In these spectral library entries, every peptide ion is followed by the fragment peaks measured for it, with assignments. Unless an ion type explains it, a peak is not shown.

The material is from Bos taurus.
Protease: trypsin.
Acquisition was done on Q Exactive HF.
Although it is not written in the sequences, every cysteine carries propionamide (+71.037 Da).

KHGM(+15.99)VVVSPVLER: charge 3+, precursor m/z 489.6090
102.055 ... 25 "Imm-E"
110.071 ... 15 "Imm-H"
112.087 ... 6 "Imm-R-NH3"
175.119 ... 41 "y1"
284.162 ... 6 "int VSP"
285.145 ... 14 "b5++"
304.160 ... 9 "y2"
307.186 ... 46 "y5++"
334.682 ... 32 "b6++"
350.702 ... 13 "y6++"
384.217 ... 7 "b7++"
400.218 ... 7 "y3-NH3"
417.242 ... 43 "y3"
516.315 ... 36 "y4"
569.290 ... 22 "b5"
604.355 ... 9 "b6-CH4SO"
613.364 ... 100 "y5"
668.352 ... 23 "b6"
700.395 ... 76 "y6"
767.420 ... 11 "b7"
799.466 ... 61 "y7"
Certainty: 0.99

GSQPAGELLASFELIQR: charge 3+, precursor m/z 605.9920
175.119 ... 67 "y1"
300.156 ... 28 "int GEL"
355.159 ... 53 "int PAGE"
416.263 ... 51 "y3"
529.346 ... 68 "y4"
658.385 ... 83 "y5"
805.458 ... 28 "y6"
892.478 ... 100 "y7"
963.521 ... 63 "y8"
1076.609 ... 25 "y9"
Certainty: 0.99